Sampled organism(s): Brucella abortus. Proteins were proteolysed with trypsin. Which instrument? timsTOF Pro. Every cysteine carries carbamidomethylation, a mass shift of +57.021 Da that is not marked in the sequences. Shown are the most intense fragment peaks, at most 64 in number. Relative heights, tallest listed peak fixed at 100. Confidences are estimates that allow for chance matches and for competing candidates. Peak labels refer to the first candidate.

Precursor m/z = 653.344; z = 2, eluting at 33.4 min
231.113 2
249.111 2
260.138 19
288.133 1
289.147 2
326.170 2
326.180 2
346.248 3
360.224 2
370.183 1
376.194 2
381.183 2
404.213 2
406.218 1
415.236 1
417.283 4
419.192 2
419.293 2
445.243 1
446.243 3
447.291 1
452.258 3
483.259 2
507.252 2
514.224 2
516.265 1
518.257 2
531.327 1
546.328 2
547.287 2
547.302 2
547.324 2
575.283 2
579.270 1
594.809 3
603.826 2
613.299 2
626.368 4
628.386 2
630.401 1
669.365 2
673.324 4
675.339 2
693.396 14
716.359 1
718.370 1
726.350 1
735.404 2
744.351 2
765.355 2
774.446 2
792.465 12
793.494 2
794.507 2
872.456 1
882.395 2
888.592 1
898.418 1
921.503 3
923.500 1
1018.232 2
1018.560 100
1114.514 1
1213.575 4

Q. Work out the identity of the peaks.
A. y3 +AKK 346.248; y4 +A 417.283; y5 +E 546.328; y6 +F 693.396; y7 +V 792.465; y8 +E 921.503; y9 +P 1018.560; b2 +TW 288.133; b4 +PE 514.224; b5 +V 613.299; y7-H2O 774.446; y8-H2O++ 452.258; a2 260.138; internal PEV 326.170; internal FEAA 419.192; internal PEVFEA 673.324

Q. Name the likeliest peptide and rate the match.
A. TWPEVFEAAKK [secure]

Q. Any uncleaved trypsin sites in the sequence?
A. The number of missed sites is 1: after K10.

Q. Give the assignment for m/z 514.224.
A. m/z: 514.224 | Ion: b4 | Description: the first 4 residues (TWPE), charge 1+

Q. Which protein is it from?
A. sn-glycerol-3-phosphate-binding periplasmic protein UgpB (ugpB, Q578E6), residues 170 to 180.

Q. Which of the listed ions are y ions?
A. y3, y4, y5, y6, y7, y8 and y9.